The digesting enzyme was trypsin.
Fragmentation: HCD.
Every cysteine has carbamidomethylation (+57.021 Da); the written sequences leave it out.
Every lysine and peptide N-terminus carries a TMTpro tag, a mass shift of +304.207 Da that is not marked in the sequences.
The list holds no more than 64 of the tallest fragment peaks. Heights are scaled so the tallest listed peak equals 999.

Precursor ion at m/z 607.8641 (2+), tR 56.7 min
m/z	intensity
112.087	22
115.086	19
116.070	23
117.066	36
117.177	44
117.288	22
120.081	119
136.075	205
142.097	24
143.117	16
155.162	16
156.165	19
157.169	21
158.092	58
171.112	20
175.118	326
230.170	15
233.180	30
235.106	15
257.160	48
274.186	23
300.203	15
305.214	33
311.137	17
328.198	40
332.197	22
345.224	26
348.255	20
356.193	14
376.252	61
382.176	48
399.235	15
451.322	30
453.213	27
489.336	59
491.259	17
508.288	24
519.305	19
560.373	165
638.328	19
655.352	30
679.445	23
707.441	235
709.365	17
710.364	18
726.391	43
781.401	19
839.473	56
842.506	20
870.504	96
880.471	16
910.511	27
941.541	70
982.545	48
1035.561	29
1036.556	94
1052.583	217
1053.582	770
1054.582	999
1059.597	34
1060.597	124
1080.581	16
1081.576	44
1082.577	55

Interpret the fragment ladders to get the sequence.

The uncharged mass of the precursor at m/z 607.8641 (2+) is 1213.714 Da.

The y ions, taken from the C-terminus, build up from water plus a proton (19.018):
y1 175.118: +156.100 = R
y2 274.186: +99.068 = V
y3 345.224: +71.038 = A
y4 508.288: +163.064 = Y
y5 655.352: +147.064 = F
y6 726.391: +71.039 = A
y7 839.473: +113.082 = L/I
Remainder from the last y ion to MH+: 375.25 = A with the terminal +304.21

b ions, from the N-terminus, starting at a proton (1.007):
b1 376.252: +375.245 = A with the terminal +304.21
b2 489.336: +113.084 = L/I
b3 560.373: +71.037 = A
b4 707.441: +147.068 = F
b5 870.504: +163.063 = Y
b6 941.541: +71.037 = A
Interval from the last b ion to the full peptide (MH+ less H2O): 255.17 = a mass that would fit R + V

The peptide comes out as ALAFYAVR, calculated mass 1213.714 Da. Telling L from I takes more than these masses.

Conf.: high, 99%
Assigned peaks: 175.118 -> y1; 274.186 -> y2; 345.224 -> y3; 508.288 -> y4; 655.352 -> y5; 726.391 -> y6; 839.473 -> y7; 376.252 -> b1; 489.336 -> b2; 560.373 -> b3; 707.441 -> b4; 870.504 -> b5; 941.541 -> b6; 158.092 -> y1-NH3; 257.160 -> y2-NH3; 328.198 -> y3-NH3; 491.259 -> y4-NH3; 638.328 -> y5-NH3; 709.365 -> y6-NH3; 348.255 -> a1; 679.445 -> a4; 842.506 -> a5; 332.197 -> internal-LAF; 382.176 -> internal-AFY; 453.213 -> internal-AFYA; 112.087 -> imm. R-NH3; 120.081 -> imm. F; 136.075 -> imm. Y; 305.214 -> tag ion